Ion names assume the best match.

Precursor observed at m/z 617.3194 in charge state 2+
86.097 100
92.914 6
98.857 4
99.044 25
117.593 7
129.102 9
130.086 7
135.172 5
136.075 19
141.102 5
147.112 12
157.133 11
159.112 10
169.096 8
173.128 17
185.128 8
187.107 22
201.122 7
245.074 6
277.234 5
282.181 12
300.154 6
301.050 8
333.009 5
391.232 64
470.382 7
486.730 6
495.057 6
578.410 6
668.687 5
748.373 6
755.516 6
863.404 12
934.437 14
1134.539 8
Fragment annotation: 147.112 (y1), 391.232 (y3), 748.373 (y6), 863.404 (y7), 934.437 (y8), 1134.539 (y10), 187.107 (b2), 129.102 (y1-18), 130.086 (y1-17), 169.096 (b2-18), 282.181 (b3-18), 159.112 (a2), 157.133 (IA-28 internal), 173.128 (SI-28 internal), 185.128 (IA internal), 201.122 (SI internal), 245.074 (DE internal), 300.154 (IAD internal), 86.097 (imm(L/I))
Top hit: VSIADELDPFK
Chance of being right: 99%
Elemental formula: C56H88N12O19; Calculated monoisotopic mass: 1232.6289 Da; Mass error: -3.7 ppm; Bond coverage: 7 of 10; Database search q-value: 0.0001; Protein match: Uncharacterized protein (NITMOv2_1108, A0A0K2G9K5)

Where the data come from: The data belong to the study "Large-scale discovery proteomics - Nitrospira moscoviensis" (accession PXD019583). Sample organism: Nitrospira moscoviensis. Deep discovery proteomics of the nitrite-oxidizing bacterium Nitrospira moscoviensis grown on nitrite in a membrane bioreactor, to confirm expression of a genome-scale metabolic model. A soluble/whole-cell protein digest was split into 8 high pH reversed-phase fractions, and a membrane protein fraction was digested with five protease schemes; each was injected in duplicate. Experimental condition: run type: fraction series; strain: M-1; genome: NZ_CP011801.1; material: cells; medium: NOB mineral salts medium with nitrite; setting: membrane bioreactor, steady state; extract: soluble protein fraction, high pH reversed-phase fractionated; fraction: high pH fraction 4. For digestion, trypsin was used. Spectrometer: Q Exactive.